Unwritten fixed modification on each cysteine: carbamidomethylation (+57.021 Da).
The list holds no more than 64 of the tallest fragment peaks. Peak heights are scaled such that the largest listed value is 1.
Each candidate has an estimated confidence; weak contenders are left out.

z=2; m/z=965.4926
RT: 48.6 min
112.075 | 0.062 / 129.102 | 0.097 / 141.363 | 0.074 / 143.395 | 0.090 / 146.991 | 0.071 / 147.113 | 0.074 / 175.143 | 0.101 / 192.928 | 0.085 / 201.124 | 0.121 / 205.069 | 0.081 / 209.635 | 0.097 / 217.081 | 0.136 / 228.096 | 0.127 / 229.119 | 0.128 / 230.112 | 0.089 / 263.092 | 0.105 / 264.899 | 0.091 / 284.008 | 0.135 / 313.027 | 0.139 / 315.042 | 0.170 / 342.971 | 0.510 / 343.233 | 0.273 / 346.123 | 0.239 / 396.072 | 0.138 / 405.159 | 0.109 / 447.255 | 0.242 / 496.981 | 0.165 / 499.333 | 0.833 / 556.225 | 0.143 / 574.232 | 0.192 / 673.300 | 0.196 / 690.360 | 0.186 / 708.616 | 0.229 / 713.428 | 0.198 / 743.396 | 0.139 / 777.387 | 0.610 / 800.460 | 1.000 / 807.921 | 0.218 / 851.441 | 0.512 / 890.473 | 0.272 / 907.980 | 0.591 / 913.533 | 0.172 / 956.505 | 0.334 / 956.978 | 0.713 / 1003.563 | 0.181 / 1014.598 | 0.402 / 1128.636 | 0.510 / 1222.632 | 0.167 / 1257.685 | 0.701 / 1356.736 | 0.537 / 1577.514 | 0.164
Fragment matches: 147.113 y1 +K, 343.233 y3 +PV, 499.333 y4 +R, 713.428 y6 +VD, 800.460 y7 +S, 913.533 y8 +I, 1014.598 y9 +T, 1128.636 y10 +N, 1257.685 y11 +E, 1356.736 y12 +V, 743.396 y13^2+ +E, 807.921 y14^2+ +E, 851.441 y15^2+ +S, 907.980 y16^2+ +L, 229.119 b2 +N[Deamidated]L, 574.232 b5 +SEE, 673.300 b6 +V, 129.102 y1-H2O, 556.225 b5-H2O, 201.124 a2, 956.505 precursor-H2O^2+, 956.978 precursor-NH3^2+, 217.081 int(SE), 346.123 int(SEE)
Proposed sequence: N[Deamidated]LSEEVENTISVDRPVK
Estimated confidence: very strong
Mods: deamidation on N1
Backbone bonds with an ion: 14 of 16
Precursor neutral mass: 1928.971 Da
Order not fixed by the main ion series: V12-D13, P15-V16

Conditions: Species of origin: Homo sapiens. Digestion was done with trypsin. MS2 fragmentation method: HCD.